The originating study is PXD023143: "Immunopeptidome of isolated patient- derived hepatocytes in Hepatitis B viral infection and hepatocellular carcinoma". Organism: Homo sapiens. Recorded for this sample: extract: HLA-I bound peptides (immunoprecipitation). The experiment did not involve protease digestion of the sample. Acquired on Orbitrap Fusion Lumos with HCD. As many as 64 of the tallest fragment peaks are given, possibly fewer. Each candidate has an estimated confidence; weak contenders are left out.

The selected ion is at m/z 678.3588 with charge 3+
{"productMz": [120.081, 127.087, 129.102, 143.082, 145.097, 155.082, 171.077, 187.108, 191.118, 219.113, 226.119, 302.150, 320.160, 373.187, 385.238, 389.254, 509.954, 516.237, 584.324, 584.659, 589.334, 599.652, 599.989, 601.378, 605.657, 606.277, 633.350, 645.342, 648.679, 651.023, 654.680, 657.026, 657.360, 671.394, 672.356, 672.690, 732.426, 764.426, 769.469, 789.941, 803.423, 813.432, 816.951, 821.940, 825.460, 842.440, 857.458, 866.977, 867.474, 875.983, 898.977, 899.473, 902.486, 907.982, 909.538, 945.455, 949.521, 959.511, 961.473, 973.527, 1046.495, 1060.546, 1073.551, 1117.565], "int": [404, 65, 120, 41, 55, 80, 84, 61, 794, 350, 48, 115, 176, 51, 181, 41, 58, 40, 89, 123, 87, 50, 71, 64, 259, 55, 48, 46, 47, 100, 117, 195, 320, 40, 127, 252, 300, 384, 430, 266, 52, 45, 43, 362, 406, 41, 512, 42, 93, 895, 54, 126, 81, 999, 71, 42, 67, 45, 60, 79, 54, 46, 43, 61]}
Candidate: AFTADGERLVGM[Oxidation]PAKRQAV (prob. 0.99)
PTMs: oxidation on M12 | Error: +1.1 ppm | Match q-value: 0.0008 | Protein: Stress-70 protein, mitochondrial (HSPA9, P38646) | Protein positions: 92-110
Marked peaks: 601.378: y5, 769.469: y7, 385.238: y7²⁺, 973.527: y9, 671.394: y12²⁺, 764.426: y14²⁺, 821.940: y15²⁺, 857.458: y16²⁺, 907.982: y17²⁺, 605.657: y17³⁺, 654.680: y18³⁺, 219.113: b2, 320.160: b3, 961.473: b9, 1060.546: b10, 1117.565: b11, 899.473: y8-NH3, 732.426: y14-CH4SO²⁺, 789.941: y15-CH4SO²⁺, 813.432: y15-NH3²⁺, 825.460: y16-CH4SO²⁺, 875.983: y17-CH4SO²⁺, 898.977: y17-H2O²⁺, 302.150: b3-H2O, 373.187: b4-H2O, 191.118: a2, 657.026: p-CH4SO³⁺, 672.356: p-H2O³⁺, 672.690: p-NH3³⁺, 120.081: imm. F, 657.360: p-CH4SO³⁺ 13C